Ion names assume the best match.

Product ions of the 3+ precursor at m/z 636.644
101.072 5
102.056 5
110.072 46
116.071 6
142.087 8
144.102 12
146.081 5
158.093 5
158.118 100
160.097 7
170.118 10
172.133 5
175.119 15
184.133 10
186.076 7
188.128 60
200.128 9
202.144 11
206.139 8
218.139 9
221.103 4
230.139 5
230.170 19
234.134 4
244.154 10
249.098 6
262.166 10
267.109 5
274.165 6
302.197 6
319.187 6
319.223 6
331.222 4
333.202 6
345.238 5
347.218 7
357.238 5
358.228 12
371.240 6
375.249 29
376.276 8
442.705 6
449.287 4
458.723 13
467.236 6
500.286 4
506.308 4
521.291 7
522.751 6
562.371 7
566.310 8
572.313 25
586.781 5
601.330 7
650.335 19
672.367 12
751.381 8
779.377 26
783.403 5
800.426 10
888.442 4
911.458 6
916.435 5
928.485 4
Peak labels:
m/z 101.07: imm(Q)
m/z 102.06: imm(E)
m/z 110.07: imm(H)
m/z 158.09: y(1)-NH3
m/z 175.12: y(1)
m/z 230.17: whole tag
m/z 358.23: b(1)
m/z 371.24: y(3)-CH4SO
m/z 458.72: b(5)++
m/z 500.29: y(4)-CH4SO
m/z 521.29: b(2)
m/z 522.75: b(6)++
m/z 586.78: b(7)++
m/z 601.33: y(5)-CH4SO
m/z 650.34: b(3)
m/z 672.37: y(6)-CH4SO
m/z 751.38: a(4)
m/z 779.38: b(4)
m/z 800.43: y(7)-CH4SO
m/z 888.44: a(5)
m/z 916.44: b(5)
m/z 928.49: y(8)-CH4SO
Likeliest peptide: (tmt)-QYEEHQQATEM(ox)LR [almost certain, 99%]
Mods: a TMT 6/10/11-plex tag on the N-terminus and oxidation on M11 | Molecular formula: C77[13C]4H127N22[15N]O28S | Bonds covered: 8 of 12 | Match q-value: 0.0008 | Source protein: A-kinase anchor protein 9 (Akap9, Q70FJ1) | Order taken from the database: A8-L12

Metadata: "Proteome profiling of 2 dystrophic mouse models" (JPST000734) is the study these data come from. This sample is of Mus musculus origin. Experimental condition: strain: C57BL/6 background; material: tibialis anterior muscle; health: mixed: healthy and Duchenne muscular dystrophy models; time: 16 weeks of age; multiplexed genotypes: wild type, mdx, mdx52 (3 mice each); fraction: IEF fraction 61. The digestion used trypsin. MS2 spectra: HCD, acquired on Q Exactive.